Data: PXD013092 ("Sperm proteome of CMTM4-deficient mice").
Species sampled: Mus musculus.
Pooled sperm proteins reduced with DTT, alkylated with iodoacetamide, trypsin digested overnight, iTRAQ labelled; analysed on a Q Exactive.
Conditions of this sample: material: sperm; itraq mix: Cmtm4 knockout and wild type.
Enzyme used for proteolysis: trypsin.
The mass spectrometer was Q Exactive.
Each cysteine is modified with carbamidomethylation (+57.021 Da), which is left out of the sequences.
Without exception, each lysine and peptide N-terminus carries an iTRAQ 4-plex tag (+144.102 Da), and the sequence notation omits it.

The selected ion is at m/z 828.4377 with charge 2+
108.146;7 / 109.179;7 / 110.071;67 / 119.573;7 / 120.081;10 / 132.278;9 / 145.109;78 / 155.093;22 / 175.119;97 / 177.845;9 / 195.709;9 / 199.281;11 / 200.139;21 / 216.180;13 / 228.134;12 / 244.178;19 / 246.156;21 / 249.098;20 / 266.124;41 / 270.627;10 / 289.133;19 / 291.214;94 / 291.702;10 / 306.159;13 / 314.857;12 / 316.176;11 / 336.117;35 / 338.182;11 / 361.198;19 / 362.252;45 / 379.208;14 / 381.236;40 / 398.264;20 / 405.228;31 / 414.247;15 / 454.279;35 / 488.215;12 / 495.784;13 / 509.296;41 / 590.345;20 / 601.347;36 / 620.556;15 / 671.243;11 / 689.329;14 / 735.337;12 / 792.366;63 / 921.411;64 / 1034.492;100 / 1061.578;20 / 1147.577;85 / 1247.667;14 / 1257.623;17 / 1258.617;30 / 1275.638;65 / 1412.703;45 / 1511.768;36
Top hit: VHQILEGSNEVMR, confident, 99%
Modifications: only the fixed ones | Molecular formula: C67[13C]3H118N21[15N]O22S | Error: +1.6 ppm | From protein: Isobutyryl-CoA dehydrogenase, mitochondrial (Acad8, Q9D7B6) | Position in protein: 391-403 | Taxon: Mus musculus | Residues whose order the peaks leave open: G7-E10
Assignments:
1034.492: y_9
175.119: y_1
1147.577: y_10
145.109: cleaved tag
110.071: immonium H
1275.638: y_11
921.411: y_8
792.366: y_7
1412.703: y_12
266.124: int(HQ)
509.296: b_3
381.236: b_2
405.228: y_3
1258.617: y_11-NH3
289.133: y_2-NH3
244.178: b_1
1257.623: y_11-H2O
379.208: int(HQI)
216.180: a_1
306.159: y_2